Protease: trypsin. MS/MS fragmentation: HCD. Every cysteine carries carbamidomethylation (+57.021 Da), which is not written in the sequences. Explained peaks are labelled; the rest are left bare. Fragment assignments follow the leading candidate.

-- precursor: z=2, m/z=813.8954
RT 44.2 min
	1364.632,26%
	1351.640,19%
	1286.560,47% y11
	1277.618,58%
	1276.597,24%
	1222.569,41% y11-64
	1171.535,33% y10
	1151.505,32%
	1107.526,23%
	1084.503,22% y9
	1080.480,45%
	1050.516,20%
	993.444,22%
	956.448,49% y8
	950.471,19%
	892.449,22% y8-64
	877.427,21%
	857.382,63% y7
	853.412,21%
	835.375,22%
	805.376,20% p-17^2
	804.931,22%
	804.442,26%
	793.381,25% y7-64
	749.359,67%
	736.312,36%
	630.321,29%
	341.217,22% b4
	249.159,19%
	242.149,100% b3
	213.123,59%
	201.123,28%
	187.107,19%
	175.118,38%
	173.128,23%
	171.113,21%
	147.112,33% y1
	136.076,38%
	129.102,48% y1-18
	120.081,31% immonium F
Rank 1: AGIVDSQVTNNM(ox)FSK, near certain
Modified residues: oxidation on M12
Elemental formula: C68H111N19O25S
Calculated monoisotopic mass: 1625.7719 Da
Share of listed intensity explained: 42%
Bond coverage: 7 of 14
Observed mass: 1625.776 Da
Stretches of unproven order: A1-I3, T9-S14